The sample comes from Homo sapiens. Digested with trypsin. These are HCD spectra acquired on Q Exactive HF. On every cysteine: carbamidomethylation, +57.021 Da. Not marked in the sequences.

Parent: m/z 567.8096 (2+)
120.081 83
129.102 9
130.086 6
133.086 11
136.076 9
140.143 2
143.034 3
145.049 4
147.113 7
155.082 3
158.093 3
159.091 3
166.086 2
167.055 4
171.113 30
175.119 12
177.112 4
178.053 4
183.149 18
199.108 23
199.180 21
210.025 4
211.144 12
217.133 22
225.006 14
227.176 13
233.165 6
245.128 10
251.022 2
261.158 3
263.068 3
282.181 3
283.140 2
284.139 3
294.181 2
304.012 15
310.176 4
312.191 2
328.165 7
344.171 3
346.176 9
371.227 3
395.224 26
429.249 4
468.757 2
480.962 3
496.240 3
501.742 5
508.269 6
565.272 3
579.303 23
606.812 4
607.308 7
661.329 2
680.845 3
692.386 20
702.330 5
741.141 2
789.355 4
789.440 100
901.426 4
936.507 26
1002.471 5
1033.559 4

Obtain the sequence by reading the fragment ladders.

Taking the precursor at m/z 567.8096 with its charge of 2+, we get a neutral mass of 1133.605 Da.

y ions: C-terminus first, starting mass water plus a proton (19.018):
y1 175.119: +156.101 = R
y3 508.269: +333.150 = a gap that fits F + W (order open)
y4 579.303: +71.034 = A
y5 692.386: +113.083 = L/I
y6 789.440: +97.054 = P
y7 936.507: +147.067 = F
y8 1033.559: +97.052 = P
Mass difference, last y ion to MH+: 101.05 = T

b ions: N-terminus first, starting mass one proton (1.007):
b2 199.108: +198.101 = a gap that fits P + T (order open)
b3 346.176: +147.068 = F

Sequence with mass gaps: TPFPLA<333.150>R. L stands for leucine or isoleucine, which have the same mass.

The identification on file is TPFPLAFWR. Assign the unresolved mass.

- FW: calculated 333.148, observed 333.150
The peptide's calculated mass is 1133.602 Da.

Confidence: 99%
Peak assignments:
y1 175.119
y3 508.269
y4 579.303
y5 692.386
y6 789.440
y6^2 395.224
y7 936.507
y7^2 468.757
y8 1033.559
b2 199.108
b3 346.176
y1-17 158.093
y2-17 344.171
b3-18 328.165
a2 171.113
int. PL-28 183.149
int. PL 211.144
int. PF-28 217.133
int. PF 245.128
int. PLA 282.181
int. FPLA 429.249
immonium F 120.081
immonium W 159.091